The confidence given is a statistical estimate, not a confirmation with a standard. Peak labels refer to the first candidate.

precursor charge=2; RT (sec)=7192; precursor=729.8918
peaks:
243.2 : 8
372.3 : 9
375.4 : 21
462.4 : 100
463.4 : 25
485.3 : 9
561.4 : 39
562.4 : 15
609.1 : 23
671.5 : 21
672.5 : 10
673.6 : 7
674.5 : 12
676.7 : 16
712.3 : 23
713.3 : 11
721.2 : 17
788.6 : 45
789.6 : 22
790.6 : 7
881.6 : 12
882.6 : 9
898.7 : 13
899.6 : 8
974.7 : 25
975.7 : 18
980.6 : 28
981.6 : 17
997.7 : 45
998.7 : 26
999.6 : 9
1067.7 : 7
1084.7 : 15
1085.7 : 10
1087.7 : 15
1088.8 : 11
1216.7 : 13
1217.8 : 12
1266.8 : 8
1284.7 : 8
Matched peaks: 375.4 [y3 +SLR] | 462.4 [y4 +S] | 561.4 [y5 +V] | 674.5 [y6 +L] | 788.6 [y7 +N] | 974.7 [y8 +E(cam)] | 1087.7 [y9 +L] | 1216.7 [y10 +E] | 609.1 [y10 2+] | 243.2 [b2 +LE] | 372.3 [b3 +E] | 485.3 [b4 +L] | 671.5 [b5 +E(cam)] | 898.7 [b7 +NL] | 997.7 [b8 +V] | 1084.7 [b9 +S] | 1284.7 [b11 +SL] | 881.6 [b7-NH3] | 980.6 [b8-NH3] | 1067.7 [b9-NH3] | 1266.8 [b11-H2O] | 721.2 [p-H2O 2+] | 463.4 [y4 isotope] | 562.4 [y5 isotope] | 672.5 [b5 isotope] | 789.6 [y7 isotope] | 899.6 [b7 isotope] | 975.7 [y8 isotope] | 981.6 [b8-NH3 isotope] | 998.7 [b8 isotope] | 1085.7 [b9 isotope] | 1088.8 [y9 isotope] | 1217.8 [y10 isotope]
Candidate peptides:
#1 LEELE(cam)NLVSSLR (0.90)
Modifications: carbamidomethylation on E5; Error: -2.4 ppm; Matched intensity: 89%; Cleavages seen: 9 of 11; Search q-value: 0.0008; Protein match: Tenascin (TNC, P24821); Protein positions: 126-137; Protein's organism: Homo sapiens; Observed mass: 1457.769 Da; Order not fixed by the main ion series: L1-E2, S10-L11

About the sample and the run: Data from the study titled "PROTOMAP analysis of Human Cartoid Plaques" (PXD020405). In terms of species, the sample is from Homo sapiens. Digestion protease: trypsin. Fragmentation = CID. The fragment scans are low resolution (about ±0.5 m/z).